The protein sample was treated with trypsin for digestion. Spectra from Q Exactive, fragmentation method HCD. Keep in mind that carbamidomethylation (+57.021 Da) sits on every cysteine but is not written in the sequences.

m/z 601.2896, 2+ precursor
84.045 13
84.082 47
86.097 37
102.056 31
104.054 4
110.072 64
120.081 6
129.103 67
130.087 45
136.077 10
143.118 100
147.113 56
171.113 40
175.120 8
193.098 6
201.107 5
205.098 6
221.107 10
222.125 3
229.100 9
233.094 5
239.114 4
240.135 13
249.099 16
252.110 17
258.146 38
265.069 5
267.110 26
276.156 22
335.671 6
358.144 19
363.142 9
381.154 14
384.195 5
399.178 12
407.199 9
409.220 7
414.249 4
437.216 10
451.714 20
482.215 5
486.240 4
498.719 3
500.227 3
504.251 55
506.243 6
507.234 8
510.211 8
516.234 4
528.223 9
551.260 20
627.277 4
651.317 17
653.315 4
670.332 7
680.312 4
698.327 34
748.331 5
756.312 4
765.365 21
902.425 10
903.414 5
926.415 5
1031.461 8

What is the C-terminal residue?
Lysine, K.

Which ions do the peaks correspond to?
[(147.113, "y1"), (276.156, "y2"), (407.199, "y3"), (504.251, "y4"), (651.317, "y5"), (765.365, "y6"), (902.425, "y7"), (451.714, "y7^2"), (1031.461, "y8"), (516.234, "y8^2"), (171.113, "b2"), (437.216, "b4"), (551.260, "b5"), (698.327, "b6"), (926.415, "b8"), (129.103, "y1-H2O"), (130.087, "y1-NH3"), (258.146, "y2-H2O"), (486.240, "y4-H2O"), (748.331, "y6-NH3"), (507.234, "y8-H2O^2"), (680.312, "b6-H2O"), (143.118, "a2"), (409.220, "a4"), (670.332, "a6"), (201.107, "internal PM-CO"), (229.100, "internal PM"), (239.114, "internal EH-CO"), (249.099, "internal EH-H2O"), (252.110, "internal HN"), (267.110, "internal EH"), (358.144, "internal PME"), (363.142, "internal EHN-H2O"), (381.154, "internal EHN"), (399.178, "internal HNF"), (528.223, "internal EHNF"), (84.045, "immonium E-H2O"), (84.082, "immonium K-NH3"), (102.056, "immonium E"), (104.054, "immonium M"), (110.072, "immonium H"), (120.081, "immonium F")]

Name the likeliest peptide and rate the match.
AVEHNFPMEK
Confidence in the match: secure, 99%
Other candidates: none close

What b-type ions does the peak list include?
b2, b4, b5, b6 and b8.